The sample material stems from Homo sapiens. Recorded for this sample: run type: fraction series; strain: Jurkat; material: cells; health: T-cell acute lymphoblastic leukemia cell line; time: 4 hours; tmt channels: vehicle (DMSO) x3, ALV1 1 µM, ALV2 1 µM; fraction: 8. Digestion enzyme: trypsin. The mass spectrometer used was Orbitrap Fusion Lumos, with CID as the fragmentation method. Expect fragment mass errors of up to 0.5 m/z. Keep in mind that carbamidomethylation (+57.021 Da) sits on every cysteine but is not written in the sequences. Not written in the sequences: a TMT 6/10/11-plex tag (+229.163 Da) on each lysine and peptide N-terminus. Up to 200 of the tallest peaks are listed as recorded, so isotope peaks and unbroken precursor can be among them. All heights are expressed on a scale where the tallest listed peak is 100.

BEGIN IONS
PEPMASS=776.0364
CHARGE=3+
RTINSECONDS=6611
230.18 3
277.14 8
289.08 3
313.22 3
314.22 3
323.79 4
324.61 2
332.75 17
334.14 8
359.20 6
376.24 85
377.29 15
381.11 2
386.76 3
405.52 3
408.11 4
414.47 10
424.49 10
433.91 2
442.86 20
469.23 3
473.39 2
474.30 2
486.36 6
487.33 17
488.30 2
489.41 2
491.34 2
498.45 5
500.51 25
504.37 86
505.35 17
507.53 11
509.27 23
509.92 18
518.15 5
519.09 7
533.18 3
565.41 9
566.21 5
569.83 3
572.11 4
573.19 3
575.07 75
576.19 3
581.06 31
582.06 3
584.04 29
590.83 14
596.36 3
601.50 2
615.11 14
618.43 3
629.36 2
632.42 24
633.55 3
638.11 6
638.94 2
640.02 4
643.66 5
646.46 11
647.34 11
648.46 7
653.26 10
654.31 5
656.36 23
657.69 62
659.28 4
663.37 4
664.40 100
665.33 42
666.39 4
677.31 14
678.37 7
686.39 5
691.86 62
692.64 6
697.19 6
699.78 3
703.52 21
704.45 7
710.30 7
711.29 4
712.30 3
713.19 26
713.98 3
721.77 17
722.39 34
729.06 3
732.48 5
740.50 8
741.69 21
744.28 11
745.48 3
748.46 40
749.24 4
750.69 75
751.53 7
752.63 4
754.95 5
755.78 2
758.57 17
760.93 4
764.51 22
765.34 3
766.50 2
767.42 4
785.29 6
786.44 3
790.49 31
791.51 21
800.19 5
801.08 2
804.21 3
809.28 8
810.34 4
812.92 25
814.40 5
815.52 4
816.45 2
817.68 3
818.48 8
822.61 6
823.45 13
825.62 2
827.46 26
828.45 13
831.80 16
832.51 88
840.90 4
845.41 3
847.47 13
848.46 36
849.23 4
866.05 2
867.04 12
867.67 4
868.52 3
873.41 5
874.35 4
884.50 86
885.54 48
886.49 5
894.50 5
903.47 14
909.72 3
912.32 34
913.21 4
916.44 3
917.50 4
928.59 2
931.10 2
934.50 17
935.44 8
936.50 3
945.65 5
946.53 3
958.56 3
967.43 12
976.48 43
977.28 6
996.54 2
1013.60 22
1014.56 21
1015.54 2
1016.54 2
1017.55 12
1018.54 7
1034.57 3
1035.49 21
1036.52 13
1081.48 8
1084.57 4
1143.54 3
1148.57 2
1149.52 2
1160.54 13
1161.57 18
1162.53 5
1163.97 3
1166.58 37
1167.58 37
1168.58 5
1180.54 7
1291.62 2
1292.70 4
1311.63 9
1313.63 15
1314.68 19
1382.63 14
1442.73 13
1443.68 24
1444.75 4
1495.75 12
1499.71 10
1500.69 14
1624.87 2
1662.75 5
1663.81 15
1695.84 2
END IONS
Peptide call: ECGTLGSTMFEGYCQK 0.99
PTMs: only the fixed ones
Monoisotopic mass: 2325.0845 Da
Precursor mass error: +1.2 ppm
Share of listed intensity explained: 50%
Cleavages seen: 13 of 15
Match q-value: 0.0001
Source protein: Tumor necrosis factor alpha-induced protein 3 (TNFAIP3, P21580)
Position in protein: 661-676
Identified fragments: 376.24 is y1, 504.37 is y2, 664.40 is y3, 332.75 is y3^2+, 827.46 is y4, 414.47 is y4^2+, 884.50 is y5, 442.86 is y5^2+, 1013.60 is y6, 507.53 is y6^2+, 1160.54 is y7, 581.06 is y7^2+, 1291.62 is y8, 646.46 is y8^2+, 359.20 is b1, 677.31 is b4, 790.49 is b5, 847.47 is b6, 934.50 is b7, 1035.49 is b8, 1166.58 is b9, 584.04 is b9^2+, 1313.63 is b10, 657.69 is b10^2+, 1442.73 is b11, 721.77 is b11^2+, 1499.71 is b12, 750.69 is b12^2+, 1662.75 is b13, 831.80 is b13^2+, 912.32 is b14^2+, 486.36 is y2-H2O, 487.33 is y2-NH3, 647.34 is y3-NH3, 996.54 is y6-NH3, 867.04 is y13-H2O^2+, 916.44 is b7-H2O, 1017.55 is b8-H2O, 509.27 is b8-H2O^2+, 575.07 is b9-H2O^2+, 377.29 is y1 isotope, 488.30 is y2-NH3 isotope, 505.35 is y2 isotope, 665.33 is y3 isotope, 678.37 is b4 isotope, 828.45 is y4 isotope, 885.54 is y5 isotope, 935.44 is b7 isotope, 1018.54 is b8-H2O isotope, 1036.52 is b8 isotope